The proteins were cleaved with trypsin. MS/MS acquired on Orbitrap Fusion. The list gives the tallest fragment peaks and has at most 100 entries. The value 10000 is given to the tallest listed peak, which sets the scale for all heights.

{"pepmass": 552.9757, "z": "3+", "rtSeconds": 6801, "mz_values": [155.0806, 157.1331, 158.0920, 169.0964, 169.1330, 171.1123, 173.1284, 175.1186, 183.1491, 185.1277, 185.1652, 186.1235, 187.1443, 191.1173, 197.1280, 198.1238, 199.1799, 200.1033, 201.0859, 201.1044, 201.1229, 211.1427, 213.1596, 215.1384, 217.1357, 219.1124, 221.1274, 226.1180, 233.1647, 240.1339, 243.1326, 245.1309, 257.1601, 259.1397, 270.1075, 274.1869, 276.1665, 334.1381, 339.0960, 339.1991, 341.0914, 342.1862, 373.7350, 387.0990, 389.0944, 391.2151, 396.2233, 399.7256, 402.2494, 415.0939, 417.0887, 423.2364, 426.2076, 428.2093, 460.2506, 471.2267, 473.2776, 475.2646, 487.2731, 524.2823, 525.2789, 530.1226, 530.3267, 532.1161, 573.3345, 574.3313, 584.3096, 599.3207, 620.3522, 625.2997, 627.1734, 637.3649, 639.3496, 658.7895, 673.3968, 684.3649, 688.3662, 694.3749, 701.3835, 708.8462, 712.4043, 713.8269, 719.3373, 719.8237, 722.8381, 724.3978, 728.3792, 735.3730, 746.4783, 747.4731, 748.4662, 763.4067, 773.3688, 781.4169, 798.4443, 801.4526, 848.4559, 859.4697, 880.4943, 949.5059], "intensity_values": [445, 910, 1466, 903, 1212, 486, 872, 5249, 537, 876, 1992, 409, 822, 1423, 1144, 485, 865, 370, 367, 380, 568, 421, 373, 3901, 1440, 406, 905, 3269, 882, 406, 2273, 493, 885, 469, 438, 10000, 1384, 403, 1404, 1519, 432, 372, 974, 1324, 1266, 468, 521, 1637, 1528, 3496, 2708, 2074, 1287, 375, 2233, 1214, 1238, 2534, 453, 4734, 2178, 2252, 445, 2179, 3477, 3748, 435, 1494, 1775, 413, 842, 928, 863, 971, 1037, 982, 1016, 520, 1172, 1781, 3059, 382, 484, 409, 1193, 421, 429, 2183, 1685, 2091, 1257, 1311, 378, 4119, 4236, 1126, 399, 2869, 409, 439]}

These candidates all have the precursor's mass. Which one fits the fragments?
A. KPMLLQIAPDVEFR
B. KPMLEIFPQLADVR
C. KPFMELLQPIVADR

B, namely KPMLEIFPQLADVR. The number of matched b and y ions is 2 for A, 9 for B and 6 for C.

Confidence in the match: high
Matched peaks: 158.09: y1-NH3, 175.12: y1, 257.16: y2-NH3, 274.19: y2, 339.20: internal PQL, 342.19: internal PML, 391.22: y7-NH3++, 399.73: y7++, 428.21: internal QLAD, 460.25: y4, 471.23: internal PMLE, 573.33: y5, 584.31: internal PMLEI, 599.32: b5, 684.36: y6-NH3, 712.40: b6, 781.42: y7-NH3, 798.44: y7, 859.47: b7
Apparently also in the isolation window: GIGPDATVTLDFALNR, charge 3, m/z 553.96; its peaks: 171.11: b2, 620.35: y5, 735.37: y6, 848.46: y7, 949.51: y8